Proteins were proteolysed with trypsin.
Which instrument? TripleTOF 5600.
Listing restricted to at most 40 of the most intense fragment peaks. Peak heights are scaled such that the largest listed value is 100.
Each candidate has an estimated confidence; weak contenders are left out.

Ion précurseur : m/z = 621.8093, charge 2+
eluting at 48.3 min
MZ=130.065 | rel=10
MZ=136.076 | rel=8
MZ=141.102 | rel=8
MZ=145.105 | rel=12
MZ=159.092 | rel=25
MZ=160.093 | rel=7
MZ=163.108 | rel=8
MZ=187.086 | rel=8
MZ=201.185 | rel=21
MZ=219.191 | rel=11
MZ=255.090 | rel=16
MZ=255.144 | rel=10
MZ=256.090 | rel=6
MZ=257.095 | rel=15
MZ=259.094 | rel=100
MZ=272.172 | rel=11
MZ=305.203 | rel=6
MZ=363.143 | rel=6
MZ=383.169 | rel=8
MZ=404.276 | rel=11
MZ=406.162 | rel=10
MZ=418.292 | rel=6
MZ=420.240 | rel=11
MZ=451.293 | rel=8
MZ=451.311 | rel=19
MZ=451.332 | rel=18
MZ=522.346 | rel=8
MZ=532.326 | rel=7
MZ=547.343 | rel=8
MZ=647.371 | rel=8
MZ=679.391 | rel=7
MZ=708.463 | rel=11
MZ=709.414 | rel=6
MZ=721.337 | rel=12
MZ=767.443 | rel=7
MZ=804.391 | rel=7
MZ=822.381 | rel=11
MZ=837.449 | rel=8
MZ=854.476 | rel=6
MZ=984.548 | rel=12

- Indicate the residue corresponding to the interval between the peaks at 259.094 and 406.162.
  The distance between the peaks is 147.068, which fits the residue mass of phenylalanine (F), 147.068.

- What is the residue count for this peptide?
  The peptide has 7 residues.

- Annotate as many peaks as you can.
  y1 451.311
y3 709.414
y4 837.449
y5 984.548
b2 259.094
b3 406.162

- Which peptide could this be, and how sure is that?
  (ac)-ESFQEEK(itraq8), probability 98%

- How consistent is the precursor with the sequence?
  Using the theoretical m/z of 621.8114, one obtains an error of -3.4 ppm.

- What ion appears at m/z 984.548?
  The signal at m/z 984.548 is annotated y5: the last 5 residues (FQEEK), charge 1+.

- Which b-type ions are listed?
  b2 and b3.

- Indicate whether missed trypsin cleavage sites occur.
  No missed cleavages.